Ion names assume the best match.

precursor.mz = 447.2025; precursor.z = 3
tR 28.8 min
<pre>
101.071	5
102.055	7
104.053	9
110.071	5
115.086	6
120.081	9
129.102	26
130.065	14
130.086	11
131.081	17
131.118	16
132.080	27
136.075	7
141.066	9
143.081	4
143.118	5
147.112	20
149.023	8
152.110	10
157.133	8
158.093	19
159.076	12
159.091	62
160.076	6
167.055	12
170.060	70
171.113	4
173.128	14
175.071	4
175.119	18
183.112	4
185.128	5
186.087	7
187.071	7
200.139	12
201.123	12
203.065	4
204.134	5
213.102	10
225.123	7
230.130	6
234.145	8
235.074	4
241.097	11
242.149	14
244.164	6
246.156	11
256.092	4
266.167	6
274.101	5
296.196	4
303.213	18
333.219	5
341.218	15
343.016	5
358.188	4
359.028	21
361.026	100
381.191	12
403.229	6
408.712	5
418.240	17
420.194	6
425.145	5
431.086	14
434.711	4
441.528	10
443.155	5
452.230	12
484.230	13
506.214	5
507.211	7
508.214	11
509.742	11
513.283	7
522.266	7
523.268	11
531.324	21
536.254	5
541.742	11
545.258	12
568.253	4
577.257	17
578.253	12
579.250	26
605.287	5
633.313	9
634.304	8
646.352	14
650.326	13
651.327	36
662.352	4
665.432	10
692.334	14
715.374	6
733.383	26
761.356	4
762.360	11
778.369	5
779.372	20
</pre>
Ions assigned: 104.05 = imm. M, 129.10 = y1-H2O, 130.09 = y1-NH3, 147.11 = y1, 152.11 = y2++, 159.09 = imm. W, 230.13 = a2, 256.09 = int(ADS-H2O), 266.17 = y4++, 274.10 = int(ADS), 303.21 = y2, 358.19 = y6-H2O++, 418.24 = y3, 441.53 = prec-NH3+++, 452.23 = y8-CH4SO++, 484.23 = y8++, 509.74 = y9-CH4SO++, 531.32 = y4, 541.74 = y9++, 545.26 = y10-CH4SO++, 568.25 = y10-H2O++, 577.26 = y10++, 646.35 = y5, 715.37 = y6-H2O, 733.38 = y6
Proposed peptides:
1. WADSM(+15.99)SDIDRK (prob. 99%)
Modified residues: oxidation on M5
Elemental formula: C55H86N16O21S
Precursor mass error: -1.3 ppm
Matched intensity: 29%
Backbone bonds with an ion: 9 of 10
Measured neutral mass: 1338.586 Da
Order not shown by the fragments: S4-M5

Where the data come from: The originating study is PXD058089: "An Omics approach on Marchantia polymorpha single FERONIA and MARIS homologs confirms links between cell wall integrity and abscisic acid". Sample organism: Marchantia polymorpha. Sample conditions: run type: fraction series; material: thallus with rhizoids; pooled conditions: Tak-1, Tak-2, Mpfer-1, Mpmri-1; extract: strong cation exchange fractionation; fraction: SCX fraction 7. Cleavage enzyme: trypsin. MS instrument: Q Exactive Plus | fragmentation: HCD.